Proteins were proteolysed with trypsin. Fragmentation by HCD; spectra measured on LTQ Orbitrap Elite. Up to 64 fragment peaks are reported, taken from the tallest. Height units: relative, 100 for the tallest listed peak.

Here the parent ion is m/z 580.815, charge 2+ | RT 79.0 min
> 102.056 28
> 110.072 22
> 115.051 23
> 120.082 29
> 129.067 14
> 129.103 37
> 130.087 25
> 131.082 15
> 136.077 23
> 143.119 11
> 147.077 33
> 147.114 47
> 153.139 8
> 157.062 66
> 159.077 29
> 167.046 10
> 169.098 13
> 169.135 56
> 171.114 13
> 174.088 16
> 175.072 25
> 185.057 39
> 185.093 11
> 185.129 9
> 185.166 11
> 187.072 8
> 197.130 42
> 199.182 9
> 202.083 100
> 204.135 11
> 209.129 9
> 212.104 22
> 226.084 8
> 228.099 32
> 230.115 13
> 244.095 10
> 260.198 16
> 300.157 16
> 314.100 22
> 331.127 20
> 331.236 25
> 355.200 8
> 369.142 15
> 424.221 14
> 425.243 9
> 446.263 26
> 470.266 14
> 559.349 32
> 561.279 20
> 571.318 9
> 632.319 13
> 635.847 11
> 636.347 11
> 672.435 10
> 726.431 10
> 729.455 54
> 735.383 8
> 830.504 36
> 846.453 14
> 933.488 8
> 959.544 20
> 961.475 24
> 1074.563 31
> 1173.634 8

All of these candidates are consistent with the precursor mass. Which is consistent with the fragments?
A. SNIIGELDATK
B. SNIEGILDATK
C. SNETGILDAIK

C, sequence SNETGILDAIK. Looking at matched b and y ions, we get 4 for A, 4 for B and 11 for C.

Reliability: high, 99%
Annotation: imm E (102.056); y1-H2O (129.103); y1-NH3 (130.087); y1 (147.114); a2 (174.088); b2-NH3 (185.057); b2 (202.083); y2 (260.198); internal LDA (300.157); b3-NH3 (314.100); b3 (331.127); y3 (331.236); y4 (446.263); y5 (559.349); y6 (672.435); y7 (729.455); y8 (830.504); y9 (959.544)